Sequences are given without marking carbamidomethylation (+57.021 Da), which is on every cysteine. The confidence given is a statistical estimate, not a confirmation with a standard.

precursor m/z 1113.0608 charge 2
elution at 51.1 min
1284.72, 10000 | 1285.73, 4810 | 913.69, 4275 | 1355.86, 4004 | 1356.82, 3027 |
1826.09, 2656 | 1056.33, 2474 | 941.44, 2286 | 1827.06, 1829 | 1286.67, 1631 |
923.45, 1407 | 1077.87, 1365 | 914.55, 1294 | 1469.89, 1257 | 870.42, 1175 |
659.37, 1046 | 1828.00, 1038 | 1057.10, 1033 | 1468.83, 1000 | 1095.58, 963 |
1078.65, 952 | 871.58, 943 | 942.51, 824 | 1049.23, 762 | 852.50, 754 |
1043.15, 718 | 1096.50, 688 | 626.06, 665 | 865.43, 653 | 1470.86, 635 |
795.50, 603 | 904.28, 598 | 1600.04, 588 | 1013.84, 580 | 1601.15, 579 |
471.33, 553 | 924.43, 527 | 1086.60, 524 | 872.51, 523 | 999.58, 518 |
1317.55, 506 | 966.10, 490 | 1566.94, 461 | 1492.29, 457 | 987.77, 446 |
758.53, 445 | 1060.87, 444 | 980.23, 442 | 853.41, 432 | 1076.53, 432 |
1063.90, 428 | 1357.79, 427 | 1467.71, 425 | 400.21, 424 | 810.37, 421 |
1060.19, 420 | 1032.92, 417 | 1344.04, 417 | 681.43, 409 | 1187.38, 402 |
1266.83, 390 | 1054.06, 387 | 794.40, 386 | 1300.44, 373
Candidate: GGPGMPEMLAPTSQIVGMGLGPK
Confidence: firm
Not ruled out: nothing close
Modifications: none; Mass error: +0.7 ppm; Bond coverage: 12 of 22; Protein's organism: Bacillus subtilis; Precursor neutral mass: 2224.107 Da; Order not fixed by the main ion series: P3-M5, P6-E7, P11-T12, G17-M18, G19-K23
Ion assignments:
1284.72, 10000 = y13 | 1285.73, 4810 = y13 iso1 | 913.69, 4275 = y18(2+) | 1355.86, 4004 = y14 | 1356.82, 3027 = y14 iso1 |
1826.09, 2656 = y18 | 1056.33, 2474 = y21(2+) | 941.44, 2286 = b10 | 1827.06, 1829 = y18 iso1 | 1286.67, 1631 = ? |
923.45, 1407 = b10-H2O | 1077.87, 1365 = ? | 914.55, 1294 = ? | 1469.89, 1257 = ? | 870.42, 1175 = b9 |
659.37, 1046 = y7 | 1828.00, 1038 = ? | 1057.10, 1033 = ? | 1468.83, 1000 = y15 | 1095.58, 963 = ? |
1078.65, 952 = ? | 871.58, 943 = y9 | 942.51, 824 = b10 iso1 | 1049.23, 762 = ? | 852.50, 754 = b9-H2O |
1043.15, 718 = ? | 1096.50, 688 = ? | 626.06, 665 = ? | 865.43, 653 = ? | 1470.86, 635 = ? |
795.50, 603 = ? | 904.28, 598 = ? | 1600.04, 588 = y16 | 1013.84, 580 = ? | 1601.15, 579 = y16 iso1 |
471.33, 553 = y5 | 924.43, 527 = ? | 1086.60, 524 = y11 | 872.51, 523 = y9 iso1 | 999.58, 518 = y10 |
1317.55, 506 = ? | 966.10, 490 = ? | 1566.94, 461 = b16 | 1492.29, 457 = ? | 987.77, 446 = ? |
758.53, 445 = y8 | 1060.87, 444 = ? | 980.23, 442 = ? | 853.41, 432 = b9-H2O iso1 | 1076.53, 432 = ? |
1063.90, 428 = ? | 1357.79, 427 = ? | 1467.71, 425 = b15 | 400.21, 424 = b5 | 810.37, 421 = ? |
1060.19, 420 = ? | 1032.92, 417 = ? | 1344.04, 417 = ? | 681.43, 409 = ? | 1187.38, 402 = ? |
1266.83, 390 = y13-H2O | 1054.06, 387 = ? | 794.40, 386 = ? | 1300.44, 373 = ?

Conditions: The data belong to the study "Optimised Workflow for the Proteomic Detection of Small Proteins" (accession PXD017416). The sample was prepared from Bacillus subtilis subsp. subtilis str. 168. Peptides were produced with trypsin as the protease. How were the ions fragmented? By CID. Fragments were measured at unit resolution, so match them within 0.5 m/z.